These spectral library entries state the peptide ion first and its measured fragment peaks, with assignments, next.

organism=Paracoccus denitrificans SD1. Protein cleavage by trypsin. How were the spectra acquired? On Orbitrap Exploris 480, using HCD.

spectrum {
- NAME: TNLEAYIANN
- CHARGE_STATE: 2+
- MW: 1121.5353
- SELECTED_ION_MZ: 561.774
m/z        intensità  assegnazione
================================
84.045     56         imm E-H2O
84.081     82
86.097     1000       imm L/I
87.056     521        imm N
97.361     54
102.056    56         imm E
104.053    56
110.071    81
120.081    113
128.082    72
129.066    87
129.102    89
133.061    998        y1
136.076    215        imm Y
143.118    73
157.134    65         internal-IA-CO
158.092    55         internal-AN-CO
169.061    74
173.128    98
175.119    264
185.128    131        internal-IA
186.087    324        internal-AN
201.124    83
212.066    121
213.051    157
216.098    594        b2
228.134    95         internal-NL
229.095    88         y2-H2O
230.077    507        y2-NH3
235.108    84         internal-AY
243.134    73         internal-LE
247.104    578        y2
249.161    81         internal-YI-CO
263.139    86
277.155    67         internal-YI
284.088    240
284.159    98
299.171    71         internal-IAN
301.114    272        y3-NH3
314.171    102        internal-LEA
316.159    65
318.141    203        y3
320.160    95
329.182    172        b3
333.188    494
348.194    79         internal-AYI
364.149    86         internal-EAY
414.199    60         y4-NH3
428.212    80         internal-NLEA
431.227    92         y4
458.228    85         b4
477.236    66         internal-LEAY
484.241    58
511.251    63         b5-H2O
512.236    100        b5-NH3
529.262    204        b5
543.293    74
544.278    74
647.309    86
657.287    78
664.332    73         a6
674.314    115        b6-H2O
675.300    165        b6-NH3
692.324    209        b6
}
Conf.: 99%

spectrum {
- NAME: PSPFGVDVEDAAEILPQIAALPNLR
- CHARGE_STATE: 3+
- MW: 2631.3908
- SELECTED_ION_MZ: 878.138
m/z        intensità  assegnazione
================================
198.124    29         internal-PQ-CO
201.087    24         internal-AE
201.122    16
226.118    326        internal-PQ
245.074    11         internal-ED
297.118    22
306.803    11
311.206    32
339.204    174        internal-LPQ
340.203    12
386.166    16
401.221    20         internal-PFGV
410.239    78         internal-PQIA
481.276    27         internal-PQIAA
489.798    16
499.298    305        y4
504.296    13
526.772    12
530.210    57
538.316    30         y10-NH3(2+)
546.830    224        y10(2+)
585.303    254        b6
594.360    31         internal-PQIAAL
601.252    18
612.382    110        y5
654.326    14
668.342    14
683.420    228        y6
700.330    63         b7
701.323    22
714.843    15
730.287    87
754.457    389        y7
757.466    15
799.400    55         b8
830.398    16
859.388    20
867.539    247        y8
928.437    55         b9
930.424    19
995.598    65         y9
1001.469   15
1043.473   84         b10
1075.652   26
1092.652   1000       y10
1114.504   78         b11
1130.506   20
1185.543   79         b12
1205.729   75         y11
1296.576   21         b13-H2O
1297.579   47
1314.581   356        b13
1427.665   137        b14
1540.749   126        b15
1754.609   18
}
Conf.: 99%